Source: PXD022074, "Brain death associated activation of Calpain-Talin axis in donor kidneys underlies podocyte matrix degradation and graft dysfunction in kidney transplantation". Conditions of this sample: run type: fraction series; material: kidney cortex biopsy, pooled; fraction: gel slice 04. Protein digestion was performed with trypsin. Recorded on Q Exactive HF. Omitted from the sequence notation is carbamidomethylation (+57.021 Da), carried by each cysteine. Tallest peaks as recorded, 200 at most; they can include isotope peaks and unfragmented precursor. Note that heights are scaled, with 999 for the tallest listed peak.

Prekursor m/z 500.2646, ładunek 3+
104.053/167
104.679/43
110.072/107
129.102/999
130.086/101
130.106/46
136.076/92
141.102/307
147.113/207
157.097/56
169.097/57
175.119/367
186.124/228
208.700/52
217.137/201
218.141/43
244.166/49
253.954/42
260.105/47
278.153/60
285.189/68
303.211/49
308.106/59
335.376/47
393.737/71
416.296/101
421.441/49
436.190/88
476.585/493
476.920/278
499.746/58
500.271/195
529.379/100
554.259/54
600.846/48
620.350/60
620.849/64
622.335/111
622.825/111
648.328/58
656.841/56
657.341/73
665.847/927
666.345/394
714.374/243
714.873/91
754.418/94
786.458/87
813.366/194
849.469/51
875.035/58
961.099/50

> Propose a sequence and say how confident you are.
APSGRDEPCLLKR
Match confidence: firm, 99%

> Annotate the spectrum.
175.119 -> y1+; 303.211 -> y2+; 416.296 -> y3+; 529.379 -> y4+; 786.458 -> y6+; 393.737 -> y6++; 622.335 -> y10++; 665.847 -> y11++; 714.374 -> y12++; 476.585 -> y12+++; 169.097 -> b2+; 656.841 -> y11-H2O++; 657.341 -> y11-NH3++; 141.102 -> a2+; 476.920 -> y12+++ isotope; 666.345 -> y11++ isotope; 714.873 -> y12++ isotope